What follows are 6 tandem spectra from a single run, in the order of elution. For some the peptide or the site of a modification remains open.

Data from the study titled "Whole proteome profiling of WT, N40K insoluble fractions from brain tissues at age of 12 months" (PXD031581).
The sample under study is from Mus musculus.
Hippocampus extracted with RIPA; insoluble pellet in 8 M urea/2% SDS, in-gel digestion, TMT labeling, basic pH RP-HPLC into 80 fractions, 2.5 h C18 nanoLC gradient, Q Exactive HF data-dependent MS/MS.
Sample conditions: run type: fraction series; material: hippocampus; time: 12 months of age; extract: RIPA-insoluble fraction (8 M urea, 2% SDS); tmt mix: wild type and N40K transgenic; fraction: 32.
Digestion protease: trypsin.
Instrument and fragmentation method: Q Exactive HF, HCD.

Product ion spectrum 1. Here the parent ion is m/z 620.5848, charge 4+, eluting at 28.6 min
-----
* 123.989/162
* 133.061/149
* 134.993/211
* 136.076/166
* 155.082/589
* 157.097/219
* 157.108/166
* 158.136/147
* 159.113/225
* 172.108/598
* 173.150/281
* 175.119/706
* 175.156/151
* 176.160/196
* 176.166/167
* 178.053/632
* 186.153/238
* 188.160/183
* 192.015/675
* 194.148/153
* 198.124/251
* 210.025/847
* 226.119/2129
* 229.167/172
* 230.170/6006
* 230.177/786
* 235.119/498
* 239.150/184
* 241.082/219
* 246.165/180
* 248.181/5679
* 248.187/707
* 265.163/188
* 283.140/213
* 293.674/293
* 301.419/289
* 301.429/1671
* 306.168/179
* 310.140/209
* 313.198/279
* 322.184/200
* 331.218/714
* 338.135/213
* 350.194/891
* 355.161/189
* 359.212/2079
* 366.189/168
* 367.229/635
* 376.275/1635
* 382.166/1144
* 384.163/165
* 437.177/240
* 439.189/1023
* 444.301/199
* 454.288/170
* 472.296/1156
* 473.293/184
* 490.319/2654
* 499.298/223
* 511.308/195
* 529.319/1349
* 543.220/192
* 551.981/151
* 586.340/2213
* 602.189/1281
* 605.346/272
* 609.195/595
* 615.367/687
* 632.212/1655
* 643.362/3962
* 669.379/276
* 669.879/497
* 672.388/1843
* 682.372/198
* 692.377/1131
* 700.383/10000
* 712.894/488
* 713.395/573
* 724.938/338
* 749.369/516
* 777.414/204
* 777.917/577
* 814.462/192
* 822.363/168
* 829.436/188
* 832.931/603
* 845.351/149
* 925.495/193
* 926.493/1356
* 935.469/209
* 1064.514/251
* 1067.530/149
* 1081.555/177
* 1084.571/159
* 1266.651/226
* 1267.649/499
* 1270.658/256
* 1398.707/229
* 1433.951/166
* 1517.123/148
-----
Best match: [TMT6plex]-ELGGGGPQESVGVRPHSDNK[TMT6plex] selected as M+1
ID confidence: very strong, 99%
Matched peaks: y1 = 376.275 | y2 = 490.319 | y3 = 605.346 | y4 = 692.377 | y5 = 829.436 | y6 = 926.493 | y10^2+ = 669.379 | y11^2+ = 712.894 | y12^2+ = 777.414 | b1 = 359.212 | b2 = 472.296 | b3 = 529.319 | b4 = 586.340 | b5 = 643.362 | b6 = 700.383 | b8 = 925.495 | y2-NH3 = 473.293 | y13-NH3^2+ = 832.931 | b2-H2O = 454.288 | b3-H2O = 511.308 | b6-H2O = 682.372 | a1 = 331.218 | a2 = 444.301 | a5 = 615.367 | a6 = 672.388 | internal-GP = 155.082 | internal-VG = 157.097 | internal-PQ-CO = 198.124 | internal-PQ = 226.119 | internal-PH = 235.119 | internal-GPQ = 283.140 | internal-GVR = 313.198 | internal-PQE = 355.161 | internal-PHSD = 437.177 | cleaved tag = 230.170 | y10^2+ iso1 = 669.879 | y11^2+ iso1 = 713.395 | y12^2+ iso1 = 777.917

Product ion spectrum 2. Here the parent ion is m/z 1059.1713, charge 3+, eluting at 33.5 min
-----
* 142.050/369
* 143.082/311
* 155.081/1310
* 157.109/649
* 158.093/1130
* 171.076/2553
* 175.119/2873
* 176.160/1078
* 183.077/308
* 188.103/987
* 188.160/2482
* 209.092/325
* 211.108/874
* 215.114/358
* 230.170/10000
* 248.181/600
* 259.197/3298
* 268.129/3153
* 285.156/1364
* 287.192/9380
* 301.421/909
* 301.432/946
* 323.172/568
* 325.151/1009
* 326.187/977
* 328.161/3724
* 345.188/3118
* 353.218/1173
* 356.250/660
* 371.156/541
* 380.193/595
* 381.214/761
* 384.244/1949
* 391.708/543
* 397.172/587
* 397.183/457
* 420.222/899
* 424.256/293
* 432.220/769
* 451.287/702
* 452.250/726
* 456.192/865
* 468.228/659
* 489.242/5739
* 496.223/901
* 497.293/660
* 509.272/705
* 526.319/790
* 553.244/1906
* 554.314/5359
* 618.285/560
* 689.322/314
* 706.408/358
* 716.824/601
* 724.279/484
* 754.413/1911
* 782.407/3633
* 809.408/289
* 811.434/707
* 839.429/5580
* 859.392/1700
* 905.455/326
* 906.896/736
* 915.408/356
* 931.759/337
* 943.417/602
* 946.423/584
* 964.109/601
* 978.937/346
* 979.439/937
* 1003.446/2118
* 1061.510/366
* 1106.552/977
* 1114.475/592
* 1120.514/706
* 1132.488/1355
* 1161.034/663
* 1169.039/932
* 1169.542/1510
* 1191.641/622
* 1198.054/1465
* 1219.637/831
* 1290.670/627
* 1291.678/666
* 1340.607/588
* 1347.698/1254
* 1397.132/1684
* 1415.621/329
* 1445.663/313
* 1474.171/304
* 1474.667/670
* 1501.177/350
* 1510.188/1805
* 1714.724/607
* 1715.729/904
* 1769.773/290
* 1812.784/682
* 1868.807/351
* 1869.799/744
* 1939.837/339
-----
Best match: [TMT6plex]-GPP[Oxidation]GPMGPP[Oxidation]GLAGPP[Oxidation]GESGREGSP[Oxidation]GAEGSP[Oxidation]GR
ID confidence: moderate, 75%
Matched peaks: y1 = 175.119 | y3 = 345.188 | y4 = 432.220 | y5 = 489.242 | y6 = 618.285 | y7 = 689.322 | y9 = 859.392 | y10 = 946.423 | y11 = 1003.446 | y12 = 1132.488 | y15^2+ = 716.824 | y20^2+ = 943.417 | y21^2+ = 978.937 | y24^2+ = 1120.514 | y25^2+ = 1169.039 | b1 = 287.192 | b2 = 384.244 | b3 = 497.293 | b4 = 554.314 | b6 = 782.407 | b7 = 839.429 | b10 = 1106.552 | b11 = 1219.637 | b12 = 1290.670 | b13 = 1347.698 | y1-H2O = 157.109 | y1-NH3 = 158.093 | y2-NH3 = 215.114 | y3-NH3 = 328.161 | y12-H2O = 1114.475 | y15-NH3 = 1415.621 | y18-NH3 = 1714.724 | y20-NH3 = 1868.807 | y21-NH3 = 1939.837 | a1 = 259.197 | a2 = 356.250 | a4 = 526.319 | a6 = 754.413 | a7 = 811.434 | a11 = 1191.641 | internal-P[Oxidation]G-CO = 143.082 | internal-GP = 155.081 | internal-P[Oxidation]G = 171.076 | internal-PP[Oxidation] = 211.108 | internal-PP[Oxidation]G = 268.129 | internal-GPP[Oxidation]G = 325.151 | internal-P[Oxidation]GAE = 371.156 | internal-PP[Oxidation]GL = 381.214 | internal-PP[Oxidation]GE = 397.172 | internal-PP[Oxidation]GLA = 452.250 | internal-P[Oxidation]GPMG = 456.192 | internal-PP[Oxidation]GPM = 496.223 | internal-PP[Oxidation]GLAG = 509.272 | internal-PP[Oxidation]GPMG = 553.244 | cleaved tag = 230.170 | y25^2+ iso1 = 1169.542 | b12 iso1 = 1291.678 | y18-NH3 iso1 = 1715.729 | y20-NH3 iso1 = 1869.799

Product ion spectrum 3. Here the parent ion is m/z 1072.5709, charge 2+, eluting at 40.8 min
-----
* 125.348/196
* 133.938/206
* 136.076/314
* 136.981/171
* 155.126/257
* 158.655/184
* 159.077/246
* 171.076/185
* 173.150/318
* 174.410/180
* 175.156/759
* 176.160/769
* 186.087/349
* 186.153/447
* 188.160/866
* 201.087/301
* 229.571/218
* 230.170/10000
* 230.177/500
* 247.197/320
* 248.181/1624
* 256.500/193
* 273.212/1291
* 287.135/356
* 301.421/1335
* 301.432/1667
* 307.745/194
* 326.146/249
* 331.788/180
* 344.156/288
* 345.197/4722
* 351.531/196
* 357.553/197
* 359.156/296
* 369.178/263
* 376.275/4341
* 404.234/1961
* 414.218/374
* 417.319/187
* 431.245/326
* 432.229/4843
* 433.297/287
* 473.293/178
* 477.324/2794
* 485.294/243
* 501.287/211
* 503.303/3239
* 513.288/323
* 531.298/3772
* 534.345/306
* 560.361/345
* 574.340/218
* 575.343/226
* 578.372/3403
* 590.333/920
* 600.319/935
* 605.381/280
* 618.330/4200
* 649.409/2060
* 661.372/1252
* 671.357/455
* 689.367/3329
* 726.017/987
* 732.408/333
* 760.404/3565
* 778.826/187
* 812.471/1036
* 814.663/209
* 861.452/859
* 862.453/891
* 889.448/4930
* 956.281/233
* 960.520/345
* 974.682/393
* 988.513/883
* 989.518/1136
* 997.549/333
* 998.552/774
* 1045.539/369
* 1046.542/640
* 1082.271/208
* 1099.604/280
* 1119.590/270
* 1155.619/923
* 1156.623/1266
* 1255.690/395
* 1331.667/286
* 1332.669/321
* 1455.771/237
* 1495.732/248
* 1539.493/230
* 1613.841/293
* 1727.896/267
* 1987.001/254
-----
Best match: [TMT6plex]-DSVSAAEVGTGQYATTK[TMT6plex] selected as M+1
ID confidence: strong, 85%
Other candidates: [TMT6plex]-DSVSAAEVGTGQ[Deamidated]YATTK[TMT6plex] [very weak, 5%]
The extra dalton could be deamidation or an isotope peak.
Matched peaks (top candidate): y1 = 376.275 | y2 = 477.324 | y3 = 578.372 | y4 = 649.409 | y5 = 812.471 | y7 = 997.549 | y9 = 1155.619 | b1 = 345.197 | b2 = 432.229 | b3 = 531.298 | b4 = 618.330 | b5 = 689.367 | b6 = 760.404 | b7 = 889.448 | b8 = 988.513 | b9 = 1045.539 | b12 = 1331.667 | y3-H2O = 560.361 | b2-H2O = 414.218 | b3-H2O = 513.288 | b4-H2O = 600.319 | b5-H2O = 671.357 | a2 = 404.234 | a3 = 503.303 | a4 = 590.333 | a5 = 661.372 | a6 = 732.408 | a7 = 861.452 | a8 = 960.520 | internal-SA = 159.077 | internal-GQ = 186.087 | internal-AE = 201.087 | internal-TGQ = 287.135 | internal-GTGQ = 344.156 | internal-SAAE = 359.156 | Y immonium = 136.076 | cleaved tag = 230.170 | a7 iso1 = 862.453 | b8 iso1 = 989.518 | y7 iso1 = 998.552 | b9 iso1 = 1046.542 | y9 iso1 = 1156.623 | b12 iso1 = 1332.669

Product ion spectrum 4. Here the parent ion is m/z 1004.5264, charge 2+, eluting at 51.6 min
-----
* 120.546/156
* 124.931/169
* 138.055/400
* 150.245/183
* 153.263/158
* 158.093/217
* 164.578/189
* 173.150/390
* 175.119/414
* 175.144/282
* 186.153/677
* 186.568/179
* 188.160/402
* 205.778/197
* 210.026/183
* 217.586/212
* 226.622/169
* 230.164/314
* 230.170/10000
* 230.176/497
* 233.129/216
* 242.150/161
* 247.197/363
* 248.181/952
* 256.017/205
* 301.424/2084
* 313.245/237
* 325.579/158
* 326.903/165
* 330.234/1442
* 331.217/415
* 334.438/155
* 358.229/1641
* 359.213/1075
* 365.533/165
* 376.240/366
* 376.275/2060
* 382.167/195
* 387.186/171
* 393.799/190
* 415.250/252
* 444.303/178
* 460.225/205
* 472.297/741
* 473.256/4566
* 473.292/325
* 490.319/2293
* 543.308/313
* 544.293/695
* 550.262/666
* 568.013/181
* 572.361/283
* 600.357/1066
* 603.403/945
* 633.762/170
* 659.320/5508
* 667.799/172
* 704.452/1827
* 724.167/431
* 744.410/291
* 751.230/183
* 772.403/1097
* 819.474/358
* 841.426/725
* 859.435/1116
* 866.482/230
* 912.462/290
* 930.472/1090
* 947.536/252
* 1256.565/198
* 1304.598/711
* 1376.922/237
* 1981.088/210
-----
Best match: [TMT6plex]-QN[Deamidated]ADISAMQDTINK[TMT6plex]
ID confidence: moderate, 65%
Other candidates: [TMT6plex]-Q[Deamidated]NADISAMQDTINK[TMT6plex] [very weak, 30%]
Localization is not certain.
Matched peaks (top candidate): y1 = 376.275 | y2 = 490.319 | y3 = 603.403 | y4 = 704.452 | y5 = 819.474 | y6 = 947.536 | b1 = 358.229 | b2 = 473.256 | b3 = 544.293 | b4 = 659.320 | b5 = 772.403 | b6 = 859.435 | b7 = 930.472 | b10 = 1304.598 | y2-NH3 = 473.292 | b6-H2O = 841.426 | b7-H2O = 912.462 | a1 = 330.234 | a5 = 744.410 | internal-ADIS = 387.186 | cleaved tag = 230.170

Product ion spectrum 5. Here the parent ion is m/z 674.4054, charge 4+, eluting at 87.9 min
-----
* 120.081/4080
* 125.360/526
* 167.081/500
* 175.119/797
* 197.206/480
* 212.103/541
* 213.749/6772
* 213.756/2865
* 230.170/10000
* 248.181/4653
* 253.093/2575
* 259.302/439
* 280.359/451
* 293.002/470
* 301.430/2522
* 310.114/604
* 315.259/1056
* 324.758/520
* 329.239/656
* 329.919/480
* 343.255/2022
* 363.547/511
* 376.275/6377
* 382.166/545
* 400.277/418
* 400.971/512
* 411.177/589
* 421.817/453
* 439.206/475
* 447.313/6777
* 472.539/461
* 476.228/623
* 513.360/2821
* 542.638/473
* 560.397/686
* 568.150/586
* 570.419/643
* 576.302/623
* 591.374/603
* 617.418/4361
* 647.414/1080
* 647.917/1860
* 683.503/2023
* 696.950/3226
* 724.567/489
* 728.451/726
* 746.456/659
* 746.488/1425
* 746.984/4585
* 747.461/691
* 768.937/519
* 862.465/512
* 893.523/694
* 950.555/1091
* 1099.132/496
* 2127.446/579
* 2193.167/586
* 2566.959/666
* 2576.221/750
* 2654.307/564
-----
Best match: [TMT6plex]-IGLIQGNRVLVVHDGFEGLAK[TMT6plex] selected as M+1
ID confidence: very strong, 99%
Matched peaks: y1 = 376.275 | y2 = 447.313 | y3 = 560.397 | y4 = 617.418 | y5 = 746.456 | y6 = 893.523 | y7 = 950.555 | b1 = 343.255 | b2 = 400.277 | b3 = 513.360 | b10^2+ = 647.414 | b11^2+ = 696.950 | b12^2+ = 746.488 | y5-H2O = 728.451 | a1 = 315.259 | internal-HDG = 310.114 | F immonium = 120.081 | cleaved tag = 230.170 | b10^2+ iso1 = 647.917 | b12^2+ iso1 = 746.984 | y5 iso1 = 747.461

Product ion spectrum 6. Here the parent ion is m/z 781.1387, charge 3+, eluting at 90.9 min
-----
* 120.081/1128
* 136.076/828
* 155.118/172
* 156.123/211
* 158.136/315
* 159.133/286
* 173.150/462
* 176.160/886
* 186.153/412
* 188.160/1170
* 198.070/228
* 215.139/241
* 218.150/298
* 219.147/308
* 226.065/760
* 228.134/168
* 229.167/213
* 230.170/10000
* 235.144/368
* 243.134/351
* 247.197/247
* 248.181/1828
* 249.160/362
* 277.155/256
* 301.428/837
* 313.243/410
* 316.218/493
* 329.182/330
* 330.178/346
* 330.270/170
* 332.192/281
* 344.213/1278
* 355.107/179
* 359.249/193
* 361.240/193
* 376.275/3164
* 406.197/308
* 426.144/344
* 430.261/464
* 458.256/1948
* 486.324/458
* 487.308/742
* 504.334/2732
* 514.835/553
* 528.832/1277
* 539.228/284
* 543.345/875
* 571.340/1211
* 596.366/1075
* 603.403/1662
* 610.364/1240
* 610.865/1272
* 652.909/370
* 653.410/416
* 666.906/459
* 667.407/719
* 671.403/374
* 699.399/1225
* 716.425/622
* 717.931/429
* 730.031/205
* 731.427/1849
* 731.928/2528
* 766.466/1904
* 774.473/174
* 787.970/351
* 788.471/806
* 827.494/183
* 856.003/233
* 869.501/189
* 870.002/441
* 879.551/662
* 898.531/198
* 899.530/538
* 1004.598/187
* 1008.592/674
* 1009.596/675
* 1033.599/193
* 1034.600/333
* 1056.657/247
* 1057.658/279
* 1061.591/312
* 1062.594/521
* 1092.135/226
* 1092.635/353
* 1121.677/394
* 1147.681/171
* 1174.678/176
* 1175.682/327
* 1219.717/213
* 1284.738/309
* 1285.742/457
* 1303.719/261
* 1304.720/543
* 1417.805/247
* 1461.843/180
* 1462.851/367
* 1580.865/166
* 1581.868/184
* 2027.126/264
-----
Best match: [TMT6plex]-NNLQK[TMT6plex]YIEIYVQK[TMT6plex] selected as M+1
ID confidence: very strong, 99%
Matched peaks: y1 = 376.275 | y2 = 504.334 | y3 = 603.403 | y4 = 766.466 | y5 = 879.551 | y6 = 1008.592 | y7 = 1121.677 | y8 = 1284.738 | b1 = 344.213 | b2 = 458.256 | b3 = 571.340 | b4 = 699.399 | b5 = 1056.657 | b5^2+ = 528.832 | b6 = 1219.717 | b6^2+ = 610.364 | b7^2+ = 666.906 | b8 = 1461.843 | b8^2+ = 731.427 | b9^2+ = 787.970 | b10^2+ = 869.501 | y1-NH3 = 359.249 | y2-H2O = 486.324 | y2-NH3 = 487.308 | a1 = 316.218 | a2 = 430.261 | a3 = 543.345 | a4 = 671.403 | internal-YIE = 406.197 | Y immonium = 136.076 | cleaved tag = 230.170 | b6^2+ iso1 = 610.865 | b7^2+ iso1 = 667.407 | b8^2+ iso1 = 731.928 | b9^2+ iso1 = 788.471 | b10^2+ iso1 = 870.002 | y6 iso1 = 1009.596 | b5 iso1 = 1057.658 | y8 iso1 = 1285.742 | b8 iso1 = 1462.851